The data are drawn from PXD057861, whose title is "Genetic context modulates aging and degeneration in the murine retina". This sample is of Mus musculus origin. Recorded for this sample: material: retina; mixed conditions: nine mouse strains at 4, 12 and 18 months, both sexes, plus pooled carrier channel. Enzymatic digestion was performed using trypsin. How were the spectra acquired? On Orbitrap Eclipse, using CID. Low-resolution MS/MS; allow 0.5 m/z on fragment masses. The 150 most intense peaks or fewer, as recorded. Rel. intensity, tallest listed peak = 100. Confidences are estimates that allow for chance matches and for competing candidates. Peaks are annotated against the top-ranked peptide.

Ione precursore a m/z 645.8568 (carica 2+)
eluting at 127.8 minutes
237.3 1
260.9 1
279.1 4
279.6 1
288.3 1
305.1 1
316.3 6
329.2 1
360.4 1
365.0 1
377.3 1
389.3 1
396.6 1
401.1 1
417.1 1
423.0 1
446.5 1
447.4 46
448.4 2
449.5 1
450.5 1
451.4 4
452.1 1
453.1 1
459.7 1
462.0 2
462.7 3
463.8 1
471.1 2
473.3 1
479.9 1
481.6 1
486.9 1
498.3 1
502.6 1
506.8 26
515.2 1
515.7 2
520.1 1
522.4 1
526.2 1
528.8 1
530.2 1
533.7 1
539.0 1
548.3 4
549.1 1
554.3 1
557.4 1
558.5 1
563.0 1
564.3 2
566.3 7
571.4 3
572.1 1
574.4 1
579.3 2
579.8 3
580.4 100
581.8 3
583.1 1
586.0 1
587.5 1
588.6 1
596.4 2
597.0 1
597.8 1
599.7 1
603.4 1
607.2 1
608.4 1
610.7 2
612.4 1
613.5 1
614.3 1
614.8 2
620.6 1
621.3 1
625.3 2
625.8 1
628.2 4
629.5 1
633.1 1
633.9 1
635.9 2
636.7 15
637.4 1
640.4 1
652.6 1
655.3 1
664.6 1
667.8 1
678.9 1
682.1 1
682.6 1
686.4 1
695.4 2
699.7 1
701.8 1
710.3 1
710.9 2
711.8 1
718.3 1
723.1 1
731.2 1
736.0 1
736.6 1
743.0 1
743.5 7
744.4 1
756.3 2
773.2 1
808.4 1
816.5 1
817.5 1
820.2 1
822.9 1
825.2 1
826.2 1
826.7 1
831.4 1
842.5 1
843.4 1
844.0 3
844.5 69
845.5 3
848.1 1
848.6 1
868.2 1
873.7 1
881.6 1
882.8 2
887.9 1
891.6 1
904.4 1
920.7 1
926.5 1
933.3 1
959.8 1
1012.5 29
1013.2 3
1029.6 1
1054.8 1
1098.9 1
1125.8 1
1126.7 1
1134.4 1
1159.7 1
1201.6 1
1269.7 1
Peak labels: {"279.1": "y2 +FL", "447.4": "y4 +PA", "548.3": "y5 +T", "695.4": "y6 +F", "743.5": "b3 +(tmtpro)-YQF", "844.5": "b4 +T", "1012.5": "b6 +PA", "579.3": "b2-NH3", "636.7": "prec-H2O²⁺", "448.4": "y4+i", "549.1": "y5+i", "744.4": "b3+i", "845.5": "b4+i"}
Best hit: (tmtpro)-YQFTPAFL
Assignment confidence: 99%
Elemental formula: C58[13C]7H92N10[15N]2O15
Theoretical neutral mass: 1289.6981 Da
Share of listed intensity explained: 41%
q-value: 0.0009
Peptide ends: one end was not made by the enzyme
Order not shown by the fragments: Y1-Q2, P5-A6, F7-L8